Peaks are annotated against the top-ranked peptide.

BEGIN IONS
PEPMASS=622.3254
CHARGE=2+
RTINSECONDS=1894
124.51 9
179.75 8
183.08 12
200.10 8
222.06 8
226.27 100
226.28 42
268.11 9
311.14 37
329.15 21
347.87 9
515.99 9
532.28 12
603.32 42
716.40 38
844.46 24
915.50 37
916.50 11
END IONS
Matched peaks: y_5 at 532.28, y_6 at 603.32, y_7 at 716.40, y_8 at 844.46, y_9 at 915.50, b_3 at 329.15, b_2-18 at 183.08, b_3-18 at 311.14, AQ internal at 200.10
Sequence: EAQAQLAAQASR 90%
Modifications: none | Formula: C50H86N18O19 | Calculated monoisotopic mass: 1242.6317 Da | Backbone bonds with an ion: 5 of 11 | Protein: MI domain-containing protein (CHLRE_17g696250v5, A0A2K3CNL9) | Protein positions: 1416-1427 | Observed mass: 1242.636 Da

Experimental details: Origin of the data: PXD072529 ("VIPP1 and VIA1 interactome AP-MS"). Organisms in this study: Synechocystis sp. PCC 6803 and Chlamydomonas reinhardtii. The sample: extract: co-immunoprecipitation eluate, in-gel trypsin digest. The protease used was trypsin. Fragmentation was carried out by HCD.